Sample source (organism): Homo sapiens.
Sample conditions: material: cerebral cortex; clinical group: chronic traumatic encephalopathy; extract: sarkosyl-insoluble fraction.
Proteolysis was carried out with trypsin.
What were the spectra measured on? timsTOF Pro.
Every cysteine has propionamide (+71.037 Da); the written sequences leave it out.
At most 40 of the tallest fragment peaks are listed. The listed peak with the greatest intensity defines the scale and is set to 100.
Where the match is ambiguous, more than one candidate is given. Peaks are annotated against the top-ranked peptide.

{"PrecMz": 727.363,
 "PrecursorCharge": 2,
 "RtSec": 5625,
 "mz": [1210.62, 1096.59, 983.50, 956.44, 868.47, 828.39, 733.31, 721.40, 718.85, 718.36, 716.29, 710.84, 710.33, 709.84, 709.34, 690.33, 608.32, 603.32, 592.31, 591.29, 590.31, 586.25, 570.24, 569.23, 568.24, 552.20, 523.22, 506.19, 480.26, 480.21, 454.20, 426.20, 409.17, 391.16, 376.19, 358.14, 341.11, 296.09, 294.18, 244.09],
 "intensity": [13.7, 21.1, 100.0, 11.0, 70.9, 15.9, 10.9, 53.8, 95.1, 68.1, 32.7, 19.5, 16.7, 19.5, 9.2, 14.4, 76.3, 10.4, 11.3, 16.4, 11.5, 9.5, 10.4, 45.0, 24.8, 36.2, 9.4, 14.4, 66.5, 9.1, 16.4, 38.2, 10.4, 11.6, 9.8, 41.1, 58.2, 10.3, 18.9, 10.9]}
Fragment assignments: 294.18 (y2+), 480.26 (y3+), 608.32 (y4+), 721.40 (y5+), 868.47 (y6+), 983.50 (y7+), 1096.59 (y8+), 1210.62 (y9+), 244.09 (b2+), 358.14 (b3+), 586.25 (b5+), 733.31 (b6+), 590.31 (y4-H2O+), 591.29 (y4-NH3+), 341.11 (b3-NH3+), 454.20 (b4-NH3+), 568.24 (b5-H2O+), 569.23 (b5-NH3+), 716.29 (b6-NH3+), 828.39 (b7-H2O+), 956.44 (b8-H2O+), 718.36 (prec-H2O++), 718.85 (prec-NH3++)
Top candidate: QDNLDFIQWFK
Chance of being right: 0.99
Other possibilities: none in contention
Elemental formula: C69H96N16O19
Calculated mass: 1452.7038 Da
Intensity explained: 77%
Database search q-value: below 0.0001
Observed mass: 1452.711 Da
Order not shown by the fragments: Q1-D2, F10-K11